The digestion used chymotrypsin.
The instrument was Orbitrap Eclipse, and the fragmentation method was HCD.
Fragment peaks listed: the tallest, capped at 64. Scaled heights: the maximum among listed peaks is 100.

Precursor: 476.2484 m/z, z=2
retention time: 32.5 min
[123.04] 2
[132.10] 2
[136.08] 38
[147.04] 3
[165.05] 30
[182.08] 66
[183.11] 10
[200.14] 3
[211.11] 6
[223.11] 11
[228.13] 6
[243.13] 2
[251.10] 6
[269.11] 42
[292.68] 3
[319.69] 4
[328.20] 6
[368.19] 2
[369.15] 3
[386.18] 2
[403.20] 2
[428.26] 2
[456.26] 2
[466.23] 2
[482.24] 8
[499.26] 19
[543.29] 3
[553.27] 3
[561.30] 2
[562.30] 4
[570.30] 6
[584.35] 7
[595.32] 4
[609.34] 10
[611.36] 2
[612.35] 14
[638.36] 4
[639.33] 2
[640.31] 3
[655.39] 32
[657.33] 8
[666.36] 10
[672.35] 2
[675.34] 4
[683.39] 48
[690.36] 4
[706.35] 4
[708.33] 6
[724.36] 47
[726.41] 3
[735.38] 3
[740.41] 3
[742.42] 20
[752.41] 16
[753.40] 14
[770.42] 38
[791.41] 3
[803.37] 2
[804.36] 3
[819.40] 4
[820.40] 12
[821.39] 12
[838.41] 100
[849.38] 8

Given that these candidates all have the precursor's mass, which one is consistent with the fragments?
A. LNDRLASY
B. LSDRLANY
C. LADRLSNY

Option A, LNDRLASY. Matches (b and y ions) = 10 for A, 3 for B and 4 for C.

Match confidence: secure, 99%
Peak assignments: 136.08 is imm(Y), 182.08 is y1, 200.14 is a2, 211.11 is b2-17, 228.13 is b2, 251.10 is y2-18, 269.11 is y2, 386.18 is internal NDR, 428.26 is internal RLAS, 456.26 is internal DRLA, 482.24 is b4-17, 499.26 is b4, 584.35 is a5, 595.32 is b5-17, 609.34 is y5, 612.35 is b5, 655.39 is a6, 666.36 is b6-17, 683.39 is b6, 706.35 is y6-18, 724.36 is y6, 742.42 is a7, 752.41 is b7-18, 753.40 is b7-17, 770.42 is b7, 820.40 is y7-18, 838.41 is y7